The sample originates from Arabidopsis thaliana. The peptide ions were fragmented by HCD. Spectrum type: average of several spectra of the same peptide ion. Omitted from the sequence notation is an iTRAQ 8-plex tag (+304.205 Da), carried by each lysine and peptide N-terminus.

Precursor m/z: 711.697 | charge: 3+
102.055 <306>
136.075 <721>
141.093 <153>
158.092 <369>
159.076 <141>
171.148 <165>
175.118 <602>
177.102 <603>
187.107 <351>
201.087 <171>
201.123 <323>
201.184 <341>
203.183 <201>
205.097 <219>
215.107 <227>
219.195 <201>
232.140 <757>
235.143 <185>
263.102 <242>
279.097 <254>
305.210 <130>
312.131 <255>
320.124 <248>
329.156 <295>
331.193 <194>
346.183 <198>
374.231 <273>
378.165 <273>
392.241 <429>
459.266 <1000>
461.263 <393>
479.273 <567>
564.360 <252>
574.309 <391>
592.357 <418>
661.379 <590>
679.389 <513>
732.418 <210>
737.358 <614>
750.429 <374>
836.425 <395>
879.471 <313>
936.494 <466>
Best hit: SSLSAEGFDVVYDINGR (99%)
Modifications: only the fixed ones; Elemental formula: C86[13C]7H145N24[15N]O32; Backbone bonds with an ion: 13 of 16; Source protein: Chloroplast stem-loop binding protein of 41 kDa b, chloroplastic (CSP41B, Q9SA52); Residues: 124-140
Fragment ions:
y1+: 175.118
y2+: 232.140
y3+: 346.183
y4+: 459.266
y6+: 737.358
y7+: 836.425
b1+: 392.241
b2+: 479.273
b3+: 592.357
b4+: 679.389
b5+: 750.429
b6+: 879.471
b7+: 936.494
y1-NH3+: 158.092
y3-NH3+: 329.156
b2-H2O+: 461.263
b4-H2O+: 661.379
b5-H2O+: 732.418
a3+: 564.360
internal SA: 159.076
internal GF-CO: 177.102
internal AE: 201.087
internal SL: 201.123
internal GF: 205.097
internal FD: 263.102
internal YD: 279.097
internal GFD: 320.124
internal VYD: 378.165
E immonium: 102.055
Y immonium: 136.075
tag ion: 305.210